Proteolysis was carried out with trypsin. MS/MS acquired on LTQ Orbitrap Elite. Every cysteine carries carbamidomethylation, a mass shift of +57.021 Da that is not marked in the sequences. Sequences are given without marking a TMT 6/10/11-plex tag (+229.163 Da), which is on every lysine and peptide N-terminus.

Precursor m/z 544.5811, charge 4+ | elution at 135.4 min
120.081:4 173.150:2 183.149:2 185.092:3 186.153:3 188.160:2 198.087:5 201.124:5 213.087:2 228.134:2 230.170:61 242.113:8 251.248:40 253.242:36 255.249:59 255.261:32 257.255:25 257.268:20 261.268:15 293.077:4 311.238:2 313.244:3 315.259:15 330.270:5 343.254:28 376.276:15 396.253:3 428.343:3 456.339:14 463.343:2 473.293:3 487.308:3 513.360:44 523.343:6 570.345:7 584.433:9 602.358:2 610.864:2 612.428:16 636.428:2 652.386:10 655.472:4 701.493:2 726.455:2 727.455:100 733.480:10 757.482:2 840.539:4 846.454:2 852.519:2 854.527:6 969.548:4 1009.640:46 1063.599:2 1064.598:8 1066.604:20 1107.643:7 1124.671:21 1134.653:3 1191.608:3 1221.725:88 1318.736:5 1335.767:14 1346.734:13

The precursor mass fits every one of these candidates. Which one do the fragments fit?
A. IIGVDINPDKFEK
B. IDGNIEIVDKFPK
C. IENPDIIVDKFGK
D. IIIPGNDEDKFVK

The peptide is IIGVDINPDKFEK (A). The b and y ions that match come to 12 for A, 2 for B, 3 for C and 3 for D.

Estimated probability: 99%
Interpreted peaks:
120.081 → immonium F
185.092 → int(PD-CO)
213.087 → int(PD)
228.134 → int(IN)
230.170 → whole tag
315.259 → a1
343.254 → b1
376.276 → y1
428.343 → a2
456.339 → b2
473.293 → int(DK)
487.308 → y2-H2O
513.360 → b3
570.345 → int(PDK)
584.433 → a4
602.358 → y6-H2O(2+)
612.428 → b4
652.386 → y3
727.455 → b5
840.539 → b6
846.454 → int(PDKFE)
1009.640 → y4
1107.643 → y5-NH3
1124.671 → y5
1221.725 → y6
1318.736 → y7-NH3
1335.767 → y7